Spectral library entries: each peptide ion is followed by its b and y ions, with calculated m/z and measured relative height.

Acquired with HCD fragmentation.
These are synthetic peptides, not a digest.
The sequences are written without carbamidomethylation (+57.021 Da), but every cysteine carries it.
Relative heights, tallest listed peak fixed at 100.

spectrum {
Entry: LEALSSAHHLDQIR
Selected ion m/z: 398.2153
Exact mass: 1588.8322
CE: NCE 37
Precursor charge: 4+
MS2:
175.119/33 (y(1))
243.134/26 (b(2))
288.203/9 (y(2))
314.171/11 (b(3))
391.219/34 (y(6)²⁺)
416.262/55 (y(3))
459.749/29 (y(7)²⁺)
495.267/6 (y(8)²⁺)
531.289/37 (y(4))
538.783/10 (y(9)²⁺)
582.299/25 (y(10)²⁺)
638.841/3 (y(11)²⁺)
644.373/69 (y(5))
781.432/100 (y(6))
918.490/12 (y(7))
989.528/4 (y(8))
1076.560/2 (y(9))
1163.592/1 (y(10))
}

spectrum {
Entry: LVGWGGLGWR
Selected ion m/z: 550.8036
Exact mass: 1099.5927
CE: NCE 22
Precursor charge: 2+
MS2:
175.119/2 (y(1))
213.160/47 (b(2))
270.181/9 (b(3))
361.198/1 (y(2))
416.217/3 (y(7)²⁺)
418.220/7 (y(3))
444.727/11 (y(8)²⁺)
456.261/9 (b(4))
494.262/9 (y(9)²⁺)
513.282/3 (b(5))
531.304/2 (y(4))
588.325/8 (y(5))
645.347/41 (y(6))
683.388/2 (b(7))
831.426/9 (y(7))
888.448/100 (y(8))
987.516/4 (y(9))
}

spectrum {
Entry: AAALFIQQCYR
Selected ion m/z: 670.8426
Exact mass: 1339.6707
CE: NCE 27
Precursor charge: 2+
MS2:
143.081/24 (b(2))
175.119/10 (y(1))
214.119/100 (b(3))
327.203/40 (b(4))
338.182/10 (y(2))
377.669/3 (y(5)²⁺)
434.211/5 (y(6)²⁺)
474.271/35 (b(5))
498.213/21 (y(3))
507.745/9 (y(7)²⁺)
564.287/9 (y(8)²⁺)
587.355/9 (b(6))
599.805/3 (y(9)²⁺)
626.271/40 (y(4))
715.414/3 (b(7))
754.330/87 (y(5))
843.472/1 (b(8))
867.414/88 (y(6))
1014.483/97 (y(7))
1127.567/13 (y(8))
1198.604/6 (y(9))
}

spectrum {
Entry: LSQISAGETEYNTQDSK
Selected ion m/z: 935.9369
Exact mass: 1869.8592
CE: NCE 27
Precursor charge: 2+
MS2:
147.113/3 (y(1))
201.123/5 (b(2))
234.145/13 (y(2))
329.182/70 (b(3))
349.172/13 (y(3))
442.266/22 (b(4))
477.230/9 (y(4))
529.298/10 (b(5))
578.278/17 (y(5))
600.335/10 (b(6))
657.357/4 (b(7))
692.321/22 (y(6))
715.307/3 (y(13)²⁺)
771.850/3 (y(14)²⁺)
786.399/6 (b(8))
835.879/6 (y(15)²⁺)
855.384/23 (y(7))
879.395/1 (y(16)²⁺)
887.447/3 (b(9))
984.427/16 (y(8))
1016.490/3 (b(10))
1085.475/36 (y(9))
1214.517/15 (y(10))
1271.539/82 (y(11))
1293.596/2 (b(12))
1342.576/45 (y(12))
1429.608/100 (y(13))
1542.692/19 (y(14))
}

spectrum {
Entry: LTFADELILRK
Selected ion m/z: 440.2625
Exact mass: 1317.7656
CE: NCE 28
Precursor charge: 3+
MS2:
147.113/3 (y(1))
215.139/22 (b(2))
265.195/2 (y(4)²⁺)
303.214/7 (y(2))
321.737/3 (y(5)²⁺)
386.258/6 (y(6)²⁺)
416.298/21 (y(3))
443.771/14 (y(7)²⁺)
479.290/34 (y(8)²⁺)
529.382/27 (y(4))
548.271/3 (b(5))
552.824/100 (y(9)²⁺)
603.348/63 (y(10)²⁺)
642.466/17 (y(5))
677.314/2 (b(6))
771.509/12 (y(6))
886.536/24 (y(7))
957.573/21 (y(8))
}

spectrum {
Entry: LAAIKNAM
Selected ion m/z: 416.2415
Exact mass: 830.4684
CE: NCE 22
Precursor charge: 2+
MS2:
150.058/9 (y(1))
185.128/54 (b(2))
221.095/2 (y(2))
256.166/11 (b(3))
324.181/4 (y(6)²⁺)
335.138/1 (y(3))
359.699/2 (y(7)²⁺)
369.250/3 (b(4))
463.233/18 (y(4))
576.317/18 (y(5))
611.388/2 (b(6))
647.354/100 (y(6))
682.425/9 (b(7))
718.392/39 (y(7))
}

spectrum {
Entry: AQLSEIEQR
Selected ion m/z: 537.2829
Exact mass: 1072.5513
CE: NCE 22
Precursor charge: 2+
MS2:
175.119/2 (y(1))
200.103/75 (b(2))
303.178/6 (y(2))
313.187/23 (b(3))
400.219/4 (b(4))
432.220/10 (y(3))
437.735/8 (y(7)²⁺)
501.764/7 (y(8)²⁺)
529.262/6 (b(5))
545.304/12 (y(4))
642.346/3 (b(6))
674.347/12 (y(5))
761.379/67 (y(6))
771.388/14 (b(7))
874.463/100 (y(7))
}

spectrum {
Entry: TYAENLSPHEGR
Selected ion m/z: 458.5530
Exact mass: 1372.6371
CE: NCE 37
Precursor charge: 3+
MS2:
175.119/9 (y(1))
232.140/26 (y(2))
249.625/18 (y(4)²⁺)
265.118/17 (b(2))
298.151/23 (y(5)²⁺)
336.155/2 (b(3))
341.667/6 (y(6)²⁺)
361.183/17 (y(3))
398.209/2 (y(7)²⁺)
455.230/2 (y(8)²⁺)
498.242/18 (y(4))
595.295/100 (y(5))
682.327/59 (y(6))
692.325/2 (b(6))
795.411/15 (y(7))
909.454/15 (y(8))
1038.496/2 (y(9))
}

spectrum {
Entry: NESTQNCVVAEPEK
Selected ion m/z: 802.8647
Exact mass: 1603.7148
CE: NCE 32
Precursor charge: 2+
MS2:
147.113/9 (y(1))
244.093/49 (b(2))
276.155/6 (y(2))
331.125/8 (b(3))
373.208/100 (y(3))
432.173/2 (b(4))
502.251/16 (y(4))
560.231/3 (b(5))
573.288/38 (y(5))
672.356/31 (y(6))
674.274/3 (b(6))
771.425/15 (y(7))
834.305/2 (b(7))
931.455/19 (y(8))
933.373/2 (b(8))
1032.442/1 (b(9))
1045.498/33 (y(9))
1173.557/15 (y(10))
1274.604/15 (y(11))
1361.637/20 (y(12))
}

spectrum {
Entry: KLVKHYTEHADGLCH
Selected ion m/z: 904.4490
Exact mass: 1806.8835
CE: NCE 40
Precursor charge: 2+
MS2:
156.077/100 (y(1))
242.186/8 (b(2))
316.107/49 (y(2))
341.255/21 (b(3))
429.191/3 (y(3))
469.350/10 (b(4))
486.213/23 (y(4))
568.814/3 (b(9)²⁺)
601.240/16 (y(5))
604.333/4 (b(10)²⁺)
606.409/4 (b(5))
670.278/4 (y(11)²⁺)
672.277/18 (y(6))
690.357/5 (b(12)²⁺)
769.472/5 (b(6))
809.336/14 (y(7))
938.378/4 (y(8))
999.562/4 (b(8))
1039.426/10 (y(9))
1136.621/3 (b(9))
1202.490/10 (y(10))
1322.685/3 (b(11))
1339.548/5 (y(11))
}

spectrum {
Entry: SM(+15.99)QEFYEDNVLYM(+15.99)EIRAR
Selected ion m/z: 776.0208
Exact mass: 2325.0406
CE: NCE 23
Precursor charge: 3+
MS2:
235.075/36 (b(2))
363.133/13 (b(3))
477.745/1 (y(7)²⁺)
492.176/18 (b(4))
639.244/7 (b(5))
640.843/5 (y(10)²⁺)
762.877/24 (y(12)²⁺)
802.308/1 (b(6))
844.409/57 (y(13)²⁺)
917.943/73 (y(14)²⁺)
982.465/49 (y(15)²⁺)
1046.494/100 (y(16)²⁺)
}